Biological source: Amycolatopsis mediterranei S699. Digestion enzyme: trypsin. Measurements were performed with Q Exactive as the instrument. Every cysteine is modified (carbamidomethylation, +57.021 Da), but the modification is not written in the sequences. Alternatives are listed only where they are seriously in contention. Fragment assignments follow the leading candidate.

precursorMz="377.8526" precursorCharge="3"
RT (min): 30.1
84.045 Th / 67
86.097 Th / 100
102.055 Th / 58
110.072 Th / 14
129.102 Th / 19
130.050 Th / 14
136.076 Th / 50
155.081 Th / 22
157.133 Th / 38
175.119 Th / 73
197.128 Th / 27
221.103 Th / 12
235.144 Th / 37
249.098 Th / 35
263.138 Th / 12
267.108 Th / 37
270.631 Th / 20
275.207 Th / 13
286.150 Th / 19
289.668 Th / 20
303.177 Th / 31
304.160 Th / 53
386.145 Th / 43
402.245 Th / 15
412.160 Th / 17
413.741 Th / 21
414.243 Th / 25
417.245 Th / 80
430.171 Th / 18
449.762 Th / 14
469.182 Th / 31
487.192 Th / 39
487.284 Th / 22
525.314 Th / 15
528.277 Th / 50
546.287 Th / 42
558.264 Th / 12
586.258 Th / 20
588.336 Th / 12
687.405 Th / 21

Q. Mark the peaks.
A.
175.119	y1+
304.160	y2+
417.245	y3+
546.287	y4+
267.108	b2+
430.171	b3+
487.192	b4+
586.258	b5+
286.150	y2-H2O+
528.277	y4-H2O+
249.098	b2-H2O+
412.160	b3-H2O+
469.182	b4-H2O+
102.055	a1+
558.264	a5+
84.045	imm. E-H2O
86.097	imm. L/I
110.072	imm. H
136.076	imm. Y

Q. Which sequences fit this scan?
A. EHYGVELER, 99%

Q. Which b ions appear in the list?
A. b2, b3, b4 and b5.

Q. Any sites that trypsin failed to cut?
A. Zero missed sites.

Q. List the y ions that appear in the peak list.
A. y1, y2, y3 and y4.